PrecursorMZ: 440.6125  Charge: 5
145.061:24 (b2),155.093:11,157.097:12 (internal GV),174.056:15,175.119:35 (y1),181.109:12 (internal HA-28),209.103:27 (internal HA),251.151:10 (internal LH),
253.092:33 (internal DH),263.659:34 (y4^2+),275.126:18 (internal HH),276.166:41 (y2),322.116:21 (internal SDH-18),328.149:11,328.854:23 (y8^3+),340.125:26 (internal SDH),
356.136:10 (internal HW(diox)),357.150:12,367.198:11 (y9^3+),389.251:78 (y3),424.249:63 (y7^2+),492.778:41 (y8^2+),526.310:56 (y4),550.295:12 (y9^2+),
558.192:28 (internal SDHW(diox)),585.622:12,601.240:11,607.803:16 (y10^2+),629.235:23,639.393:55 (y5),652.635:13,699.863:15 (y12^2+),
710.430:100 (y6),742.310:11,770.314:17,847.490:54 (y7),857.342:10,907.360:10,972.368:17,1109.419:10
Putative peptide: SGVSDHW(diox)ALDDHHALHLTR [moderate]

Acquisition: The sample was obtained from Homo sapiens. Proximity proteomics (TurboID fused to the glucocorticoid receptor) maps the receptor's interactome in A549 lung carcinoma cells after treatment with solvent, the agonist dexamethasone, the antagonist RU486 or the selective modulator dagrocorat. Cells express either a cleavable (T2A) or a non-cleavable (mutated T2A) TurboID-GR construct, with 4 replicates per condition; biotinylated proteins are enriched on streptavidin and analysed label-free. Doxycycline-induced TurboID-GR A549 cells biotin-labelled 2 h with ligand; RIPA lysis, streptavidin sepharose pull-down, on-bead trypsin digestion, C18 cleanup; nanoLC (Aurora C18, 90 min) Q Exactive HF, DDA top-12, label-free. Conditions of this sample: strain: A549; material: cells; extract: streptavidin pull-down of biotinylated proteins. The digestion used trypsin. Setup: Q Exactive HF, HCD.